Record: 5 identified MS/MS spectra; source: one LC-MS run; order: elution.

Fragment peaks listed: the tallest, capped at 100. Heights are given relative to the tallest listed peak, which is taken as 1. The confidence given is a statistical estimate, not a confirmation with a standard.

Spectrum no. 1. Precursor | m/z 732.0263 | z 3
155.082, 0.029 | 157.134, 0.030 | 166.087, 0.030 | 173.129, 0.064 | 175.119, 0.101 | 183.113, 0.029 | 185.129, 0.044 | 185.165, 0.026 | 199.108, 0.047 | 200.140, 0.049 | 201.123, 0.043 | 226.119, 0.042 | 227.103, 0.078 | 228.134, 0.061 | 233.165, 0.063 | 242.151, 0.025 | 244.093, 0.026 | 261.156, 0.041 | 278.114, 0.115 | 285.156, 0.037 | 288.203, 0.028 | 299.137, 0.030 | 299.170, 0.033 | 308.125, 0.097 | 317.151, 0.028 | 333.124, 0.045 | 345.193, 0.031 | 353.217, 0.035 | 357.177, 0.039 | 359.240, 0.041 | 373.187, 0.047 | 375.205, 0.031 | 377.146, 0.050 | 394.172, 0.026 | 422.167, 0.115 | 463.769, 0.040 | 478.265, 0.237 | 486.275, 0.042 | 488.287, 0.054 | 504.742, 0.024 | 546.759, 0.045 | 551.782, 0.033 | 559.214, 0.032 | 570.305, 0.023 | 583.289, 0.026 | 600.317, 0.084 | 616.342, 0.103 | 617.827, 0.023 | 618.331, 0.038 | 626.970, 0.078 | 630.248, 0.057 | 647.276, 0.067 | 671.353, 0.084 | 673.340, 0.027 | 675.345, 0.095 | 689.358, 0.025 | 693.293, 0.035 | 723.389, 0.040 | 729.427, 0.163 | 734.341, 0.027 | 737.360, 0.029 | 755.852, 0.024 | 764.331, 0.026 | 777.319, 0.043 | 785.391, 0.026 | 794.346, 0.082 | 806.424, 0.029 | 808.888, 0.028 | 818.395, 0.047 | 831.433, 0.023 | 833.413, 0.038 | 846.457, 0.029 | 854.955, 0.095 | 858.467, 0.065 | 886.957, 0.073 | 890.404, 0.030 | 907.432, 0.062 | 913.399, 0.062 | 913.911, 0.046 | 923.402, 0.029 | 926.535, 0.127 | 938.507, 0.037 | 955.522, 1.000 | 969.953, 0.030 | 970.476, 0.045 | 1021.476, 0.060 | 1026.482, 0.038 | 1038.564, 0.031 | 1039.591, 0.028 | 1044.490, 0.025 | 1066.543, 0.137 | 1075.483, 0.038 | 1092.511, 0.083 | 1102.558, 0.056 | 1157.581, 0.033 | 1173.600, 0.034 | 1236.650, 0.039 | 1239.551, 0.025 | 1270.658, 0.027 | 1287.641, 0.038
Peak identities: 955.522: y8; 478.265: y8++; 729.427: y6; 422.167: b4; 278.114: YN internal; 616.342: y5; 175.119: y1; 308.125: b3; 854.955: y16-CH4SO++; 600.317: PGAFIN internal; 1092.511: b11; 794.346: b8; 227.103: PE internal; 886.957: y16++; 647.276: b7; 858.467: y7; 907.432: b9; 228.134: IN internal; 1021.476: b10; 630.248: b7-NH3; 1102.558: y9; 488.287: y4; 200.140: IN-CO internal; 199.108: PE-CO internal; 373.187: PGAF internal; 333.124: NAM(+15.99) internal; 185.129: AL internal; 777.319: b8-NH3; 226.119: PGA internal; 486.275: PGAFI internal; 359.240: y3; 1287.641: y11; 1075.483: b11-NH3; 1173.600: y10; 551.782: y9++; 299.170: INA internal; 559.214: b6-NH3; 375.205: FIN internal; 1038.564: y9-CH4SO; 157.134: AL-CO internal; 890.404: b9-NH3; 155.082: PG internal; 288.203: y2; 394.172: a4; 1239.551: b12; 242.151: LQ internal
Likeliest peptide: SGYNPGAFINAM(+15.99)PELQEALR [99%]
Mods: oxidation on M12
Theoretical neutral mass: 2193.0525 Da
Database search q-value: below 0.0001

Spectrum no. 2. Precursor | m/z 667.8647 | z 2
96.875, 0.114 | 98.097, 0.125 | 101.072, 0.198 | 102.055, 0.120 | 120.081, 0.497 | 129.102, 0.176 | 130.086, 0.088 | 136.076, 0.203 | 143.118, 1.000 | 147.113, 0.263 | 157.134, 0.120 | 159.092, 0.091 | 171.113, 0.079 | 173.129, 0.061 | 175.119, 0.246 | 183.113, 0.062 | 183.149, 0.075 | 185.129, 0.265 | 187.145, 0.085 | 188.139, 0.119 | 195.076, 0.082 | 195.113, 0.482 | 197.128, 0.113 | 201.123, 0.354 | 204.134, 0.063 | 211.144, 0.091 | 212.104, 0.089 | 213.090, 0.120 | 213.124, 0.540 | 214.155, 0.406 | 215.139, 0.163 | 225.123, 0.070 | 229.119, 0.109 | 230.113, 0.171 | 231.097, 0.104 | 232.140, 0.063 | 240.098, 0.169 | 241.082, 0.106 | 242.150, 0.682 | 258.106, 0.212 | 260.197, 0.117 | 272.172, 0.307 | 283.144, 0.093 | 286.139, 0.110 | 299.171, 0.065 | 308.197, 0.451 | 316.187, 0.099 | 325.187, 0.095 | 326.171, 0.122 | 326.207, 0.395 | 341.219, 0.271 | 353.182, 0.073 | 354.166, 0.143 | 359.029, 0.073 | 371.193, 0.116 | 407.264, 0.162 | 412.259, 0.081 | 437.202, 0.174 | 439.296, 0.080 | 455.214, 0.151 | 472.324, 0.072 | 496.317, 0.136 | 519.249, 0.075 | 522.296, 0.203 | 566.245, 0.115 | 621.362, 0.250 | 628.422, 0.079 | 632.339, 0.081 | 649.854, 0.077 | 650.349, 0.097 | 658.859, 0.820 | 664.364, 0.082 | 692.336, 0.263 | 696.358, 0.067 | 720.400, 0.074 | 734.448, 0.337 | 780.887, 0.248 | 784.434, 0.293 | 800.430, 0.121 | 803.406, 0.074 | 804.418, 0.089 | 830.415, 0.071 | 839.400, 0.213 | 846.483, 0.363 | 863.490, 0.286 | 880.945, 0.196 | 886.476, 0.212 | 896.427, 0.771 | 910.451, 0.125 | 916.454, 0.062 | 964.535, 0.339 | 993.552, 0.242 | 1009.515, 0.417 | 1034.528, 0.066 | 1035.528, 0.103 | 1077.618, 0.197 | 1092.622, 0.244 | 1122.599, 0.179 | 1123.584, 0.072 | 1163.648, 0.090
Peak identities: 658.859: parent-H2O++; 120.081: immonium F; 964.535: y8; 734.448: y6; 863.490: y7; 147.113: y1; 621.362: y5; 258.106: b2; 522.296: y4; 101.072: a1; 1077.618: y9; 129.102: y1-H2O; 230.113: a2; 240.098: b2-H2O; 407.264: y3; 455.214: b4-NH3; 354.166: b3-NH3; 910.451: b8-H2O; 102.055: immonium E; 260.197: y2; 371.193: b3; 241.082: b2-NH3; 130.086: y1-NH3; 353.182: b3-H2O; 696.358: b6-H2O
Likeliest peptide: QELTEIVDFLK [99%]
Mods: none
Theoretical neutral mass: 1333.7129 Da
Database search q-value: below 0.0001

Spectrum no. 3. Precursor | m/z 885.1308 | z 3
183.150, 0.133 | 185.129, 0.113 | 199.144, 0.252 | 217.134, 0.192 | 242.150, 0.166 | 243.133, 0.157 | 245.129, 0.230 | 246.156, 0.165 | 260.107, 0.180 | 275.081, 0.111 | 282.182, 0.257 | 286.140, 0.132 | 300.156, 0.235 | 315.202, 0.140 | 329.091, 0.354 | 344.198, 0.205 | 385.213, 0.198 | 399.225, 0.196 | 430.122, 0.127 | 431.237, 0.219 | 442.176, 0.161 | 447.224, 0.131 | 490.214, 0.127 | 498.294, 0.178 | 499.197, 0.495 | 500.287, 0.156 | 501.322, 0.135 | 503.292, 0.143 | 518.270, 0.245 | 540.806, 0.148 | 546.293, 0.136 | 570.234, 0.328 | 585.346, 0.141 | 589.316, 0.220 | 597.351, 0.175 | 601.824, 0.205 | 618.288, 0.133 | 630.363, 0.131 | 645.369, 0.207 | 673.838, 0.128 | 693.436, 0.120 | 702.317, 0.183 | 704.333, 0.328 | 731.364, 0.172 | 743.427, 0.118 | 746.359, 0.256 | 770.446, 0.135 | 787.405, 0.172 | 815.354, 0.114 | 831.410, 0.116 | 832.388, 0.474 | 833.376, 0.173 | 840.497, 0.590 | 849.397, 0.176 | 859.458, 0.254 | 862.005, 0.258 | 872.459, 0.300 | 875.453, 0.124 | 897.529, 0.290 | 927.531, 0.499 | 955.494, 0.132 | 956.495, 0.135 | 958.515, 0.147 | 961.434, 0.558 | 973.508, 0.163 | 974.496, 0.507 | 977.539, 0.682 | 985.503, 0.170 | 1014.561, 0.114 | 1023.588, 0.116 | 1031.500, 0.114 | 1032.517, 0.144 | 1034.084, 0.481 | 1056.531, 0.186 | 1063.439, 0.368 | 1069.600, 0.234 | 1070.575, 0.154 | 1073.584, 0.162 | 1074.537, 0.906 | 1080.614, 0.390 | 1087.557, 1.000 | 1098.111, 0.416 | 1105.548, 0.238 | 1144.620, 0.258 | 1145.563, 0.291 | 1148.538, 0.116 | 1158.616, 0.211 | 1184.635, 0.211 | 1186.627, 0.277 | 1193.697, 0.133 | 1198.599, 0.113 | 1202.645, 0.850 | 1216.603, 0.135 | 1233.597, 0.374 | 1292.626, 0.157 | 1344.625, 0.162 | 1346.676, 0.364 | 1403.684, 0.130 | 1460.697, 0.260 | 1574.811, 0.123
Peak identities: 1087.557: y10; 840.497: y8; 927.531: y9; 1080.614: b12; 1346.676: y12; 1186.627: y11; 1460.697: y14; 1184.635: y24-H2O++; 787.405: y15++; 501.322: y5; 1193.697: b13; 630.363: y6; 1403.684: y13; 673.838: y12++; 693.436: b7; 1023.588: b11
Likeliest peptide: VPALAQLSATAGIGGC(+57.02)VC(+57.02)SPLEAAALR [99%]
Mods: carbamidomethylation on C16 and carbamidomethylation on C18
Theoretical neutral mass: 2652.3727 Da
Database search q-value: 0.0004

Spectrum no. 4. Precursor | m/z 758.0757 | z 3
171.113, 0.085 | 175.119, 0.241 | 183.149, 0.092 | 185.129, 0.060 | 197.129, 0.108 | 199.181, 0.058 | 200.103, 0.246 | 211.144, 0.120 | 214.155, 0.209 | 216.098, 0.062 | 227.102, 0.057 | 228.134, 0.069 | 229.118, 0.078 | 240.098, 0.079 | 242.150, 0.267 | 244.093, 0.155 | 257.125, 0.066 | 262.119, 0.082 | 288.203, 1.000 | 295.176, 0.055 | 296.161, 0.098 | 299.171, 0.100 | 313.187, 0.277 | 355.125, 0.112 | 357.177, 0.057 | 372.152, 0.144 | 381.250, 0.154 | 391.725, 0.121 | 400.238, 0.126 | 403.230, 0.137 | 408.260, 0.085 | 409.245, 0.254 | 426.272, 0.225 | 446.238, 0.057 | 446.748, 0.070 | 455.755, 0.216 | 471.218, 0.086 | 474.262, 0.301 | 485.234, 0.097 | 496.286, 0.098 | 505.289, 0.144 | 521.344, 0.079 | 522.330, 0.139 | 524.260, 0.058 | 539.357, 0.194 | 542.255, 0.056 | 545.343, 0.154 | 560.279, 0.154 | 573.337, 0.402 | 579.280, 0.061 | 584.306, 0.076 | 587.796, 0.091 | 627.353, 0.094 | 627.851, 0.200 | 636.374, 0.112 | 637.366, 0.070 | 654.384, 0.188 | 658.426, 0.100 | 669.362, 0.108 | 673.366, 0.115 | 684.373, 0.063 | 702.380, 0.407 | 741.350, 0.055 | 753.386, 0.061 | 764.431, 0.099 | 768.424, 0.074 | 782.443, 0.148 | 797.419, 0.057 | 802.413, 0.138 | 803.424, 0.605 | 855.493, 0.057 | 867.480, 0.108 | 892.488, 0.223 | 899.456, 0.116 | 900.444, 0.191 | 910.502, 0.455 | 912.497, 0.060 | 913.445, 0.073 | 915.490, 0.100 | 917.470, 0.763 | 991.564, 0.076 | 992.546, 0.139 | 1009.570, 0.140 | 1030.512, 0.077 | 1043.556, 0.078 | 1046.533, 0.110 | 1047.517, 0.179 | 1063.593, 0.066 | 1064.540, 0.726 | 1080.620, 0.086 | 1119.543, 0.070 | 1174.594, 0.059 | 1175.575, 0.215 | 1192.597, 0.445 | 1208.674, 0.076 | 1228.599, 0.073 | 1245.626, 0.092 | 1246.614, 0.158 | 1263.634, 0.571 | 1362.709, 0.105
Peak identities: 288.203: y2; 917.470: y8; 1064.540: y9; 803.424: y7; 1263.634: y11; 910.502: b8; 1192.597: y10; 702.380: y6; 573.337: y5; 313.187: b3; 242.150: b2; 409.245: b4-NH3; 200.103: AQ internal; 175.119: y1; 426.272: b4; 892.488: b8-H2O; 1175.575: y10-NH3; 214.155: a2; 539.357: b5; 900.444: y8-NH3; 654.384: b6; 1047.517: y9-NH3; 1246.614: y11-NH3; 244.093: DQ internal; 782.443: b7; 372.152: DQQ internal; 1009.570: b9; 522.330: b5-NH3; 992.546: b9-NH3; 403.230: y3; 899.456: y8-H2O; 636.374: b6-H2O; 1046.533: y9-H2O; 1362.709: y12; 299.171: QVA internal; 764.431: b7-H2O; 296.161: b3-NH3; 485.234: LDQQ internal; 1245.626: y11-H2O; 587.796: y10-H2O++; 471.218: DQQV internal; 408.260: b4-H2O; 171.113: VA internal; 262.119: FN internal; 521.344: b5-H2O; 229.118: LD internal; 991.564: b9-H2O; 1208.674: b11; 228.134: QV internal; 257.125: QQ internal; 684.373: y6-H2O; 216.098: NT internal; 185.129: LA internal; 1174.594: y10-H2O; 524.260: y9-NH3++; 357.177: LDQ internal; 446.238: VAQF internal; 295.176: b3-H2O
Likeliest peptide: QLALLDQQVAQFNTEVADLR [90%]
Mods: none
Theoretical neutral mass: 2271.1859 Da
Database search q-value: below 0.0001

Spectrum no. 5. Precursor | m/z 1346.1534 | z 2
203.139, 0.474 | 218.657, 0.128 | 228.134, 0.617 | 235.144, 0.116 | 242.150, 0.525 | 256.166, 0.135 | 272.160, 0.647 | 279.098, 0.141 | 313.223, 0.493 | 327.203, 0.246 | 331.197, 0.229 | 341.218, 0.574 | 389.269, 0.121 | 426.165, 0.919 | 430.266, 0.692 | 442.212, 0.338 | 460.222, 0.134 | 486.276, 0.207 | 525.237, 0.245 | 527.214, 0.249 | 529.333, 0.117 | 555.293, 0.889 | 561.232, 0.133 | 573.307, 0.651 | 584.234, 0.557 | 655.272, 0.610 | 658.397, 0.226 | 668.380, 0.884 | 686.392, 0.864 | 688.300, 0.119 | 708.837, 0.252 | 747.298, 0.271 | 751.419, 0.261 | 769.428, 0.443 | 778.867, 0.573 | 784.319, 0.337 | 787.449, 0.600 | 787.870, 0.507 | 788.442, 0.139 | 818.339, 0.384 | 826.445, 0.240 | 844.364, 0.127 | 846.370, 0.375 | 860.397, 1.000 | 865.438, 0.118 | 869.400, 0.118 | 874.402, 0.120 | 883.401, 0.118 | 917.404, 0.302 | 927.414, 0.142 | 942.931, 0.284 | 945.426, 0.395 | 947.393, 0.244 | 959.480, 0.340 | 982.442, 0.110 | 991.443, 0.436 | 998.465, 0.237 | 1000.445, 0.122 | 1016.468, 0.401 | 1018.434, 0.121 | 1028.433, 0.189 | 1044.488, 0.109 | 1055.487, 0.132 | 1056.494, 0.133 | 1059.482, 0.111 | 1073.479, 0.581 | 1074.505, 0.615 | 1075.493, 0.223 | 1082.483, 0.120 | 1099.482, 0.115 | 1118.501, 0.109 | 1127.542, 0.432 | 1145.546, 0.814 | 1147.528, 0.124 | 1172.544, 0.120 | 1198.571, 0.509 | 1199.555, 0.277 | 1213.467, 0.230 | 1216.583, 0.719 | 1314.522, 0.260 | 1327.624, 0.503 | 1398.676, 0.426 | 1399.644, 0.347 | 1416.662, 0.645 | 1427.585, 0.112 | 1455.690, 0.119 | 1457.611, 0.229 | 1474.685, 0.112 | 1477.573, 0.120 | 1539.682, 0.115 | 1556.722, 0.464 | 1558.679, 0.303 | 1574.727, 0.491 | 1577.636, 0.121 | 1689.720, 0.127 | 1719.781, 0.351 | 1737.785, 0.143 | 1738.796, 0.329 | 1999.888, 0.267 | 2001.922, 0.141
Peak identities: 426.165: YFD internal; 555.293: b6-H2O; 668.380: b7-H2O; 686.392: b7; 1145.546: b12; 1216.583: b13; 430.266: y5; 573.307: b6; 272.160: b3; 1416.662: b15; 228.134: VGA internal; 1074.505: b11; 787.449: b8; 341.218: VGAL internal; 242.150: GAL internal; 1198.571: b13-H2O; 1327.624: b14-H2O; 1574.727: b17; 203.139: y2; 1556.722: b17-H2O; 769.428: b8-H2O; 1127.542: b12-H2O; 1398.676: b15-H2O; 1719.781: b18-H2O; 959.480: b10; 442.212: b5-H2O; 1999.888: b20; 527.214: TYFD internal; 327.203: VVGA internal; 525.237: FDYV internal; 826.445: b9-H2O; 331.197: y4; 658.397: a7; 1737.785: b18; 279.098: DY internal; 256.166: y3-H2O; 460.222: b5; 1056.494: b11-H2O; 1455.690: b16-H2O; 529.333: y6
Likeliest peptide: TVAMGLLTGDDAAEAGTYFDYVVGALA [99%]
Mods: none
Theoretical neutral mass: 2690.2785 Da
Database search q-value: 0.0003

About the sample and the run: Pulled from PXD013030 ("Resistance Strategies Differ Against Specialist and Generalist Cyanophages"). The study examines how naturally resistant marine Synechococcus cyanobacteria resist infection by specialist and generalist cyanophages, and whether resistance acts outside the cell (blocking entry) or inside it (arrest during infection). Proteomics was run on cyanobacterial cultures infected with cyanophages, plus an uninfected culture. Experimental condition: organism: Synechococcus; treatment: cyanophage infection. Proteolysis: trypsin. The instrument in this experiment was Q Exactive; ions were fragmented by HCD.